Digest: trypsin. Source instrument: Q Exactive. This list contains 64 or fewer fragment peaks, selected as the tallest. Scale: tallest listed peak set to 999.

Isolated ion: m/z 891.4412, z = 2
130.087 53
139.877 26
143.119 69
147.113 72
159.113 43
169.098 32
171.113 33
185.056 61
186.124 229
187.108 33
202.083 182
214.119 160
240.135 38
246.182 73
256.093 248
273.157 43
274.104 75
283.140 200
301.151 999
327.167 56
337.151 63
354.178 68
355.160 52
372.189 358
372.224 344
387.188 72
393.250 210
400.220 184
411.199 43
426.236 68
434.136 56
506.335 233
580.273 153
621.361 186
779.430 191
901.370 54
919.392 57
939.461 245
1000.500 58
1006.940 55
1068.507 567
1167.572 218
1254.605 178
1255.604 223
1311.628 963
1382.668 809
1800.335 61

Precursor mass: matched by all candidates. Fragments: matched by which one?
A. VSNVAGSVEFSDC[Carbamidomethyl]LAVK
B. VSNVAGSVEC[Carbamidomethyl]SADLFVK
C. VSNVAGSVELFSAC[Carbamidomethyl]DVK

Choose B, VSNVAGSVEC[Carbamidomethyl]SADLFVK.

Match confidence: secure, 99%
Peak identities: 130.087 = y1-NH3, 143.119 = internal-VA-CO, 147.113 = y1, 159.113 = a2, 169.098 = b2-H2O, 171.113 = internal-VA, 186.124 = internal-NV-CO, 187.108 = b2, 202.083 = internal-SN, 214.119 = internal-NV, 246.182 = y2, 256.093 = internal-SAD-H2O, 273.157 = a3, 274.104 = internal-SAD, 283.140 = b3-H2O, 301.151 = b3, 372.189 = internal-SNVA, 372.224 = a4, 387.188 = internal-SADL, 393.250 = y3, 400.220 = b4, 434.136 = internal-C[Carbamidomethyl]SAD, 506.335 = y4, 621.361 = y5, 779.430 = y7, 939.461 = y8, 1068.507 = y9, 1167.572 = y10, 1254.605 = y11, 1255.604 = y11 13C, 1311.628 = y12, 1382.668 = y13